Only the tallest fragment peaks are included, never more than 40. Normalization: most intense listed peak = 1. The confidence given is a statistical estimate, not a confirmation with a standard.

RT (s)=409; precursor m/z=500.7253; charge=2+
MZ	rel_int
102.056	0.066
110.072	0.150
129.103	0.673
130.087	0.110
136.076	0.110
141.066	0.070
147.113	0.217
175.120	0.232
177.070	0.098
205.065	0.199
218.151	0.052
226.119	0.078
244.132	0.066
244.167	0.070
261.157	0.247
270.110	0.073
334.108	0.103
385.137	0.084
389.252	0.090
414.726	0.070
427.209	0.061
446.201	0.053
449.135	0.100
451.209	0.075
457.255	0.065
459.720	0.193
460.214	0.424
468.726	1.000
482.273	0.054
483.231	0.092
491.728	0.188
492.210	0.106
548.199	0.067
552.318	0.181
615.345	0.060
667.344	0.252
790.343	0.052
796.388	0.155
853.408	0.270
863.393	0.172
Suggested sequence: M(+15.99)GEDYKNK [0.99]
Theoretical neutral mass: 999.4331 Da | Mass error: +2.9 ppm | Share of listed intensity explained: 69% | Cleavages seen: 7 of 7 | Source protein: F420-dependent formate dehydrogenase 1 subunit beta (fdhB1, Q6LXQ2) | Protein positions: 260-267 | Taxon: Methanococcus maripaludis
What each peak is: {"147.113": "y1", "261.157": "y2", "389.252": "y3", "552.318": "y4", "667.344": "y5", "796.388": "y6", "853.408": "y7", "427.209": "y7^2+", "205.065": "b2", "334.108": "b3", "449.135": "b4", "129.103": "y1-18", "130.087": "y1-17", "244.132": "y2-17", "141.066": "b2-64", "270.110": "b3-64", "385.137": "b4-64", "548.199": "b5-64", "790.343": "b7-64", "177.070": "a2", "468.726": "precursor-64^2+", "492.210": "precursor-17^2+", "102.056": "imm. E", "136.076": "imm. Y"}

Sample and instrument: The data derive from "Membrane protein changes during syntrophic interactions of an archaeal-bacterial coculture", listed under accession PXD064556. The study covers Nitratidesulfovibrio vulgaris str. Hildenborough and Methanococcus maripaludis S2. Sample details: material: whole cells; medium: CCMA medium, anaerobic, 37 °C; time: stationary phase. The sample was digested using trypsin. Fragmentation: HCD; instrument: Orbitrap Exploris 480.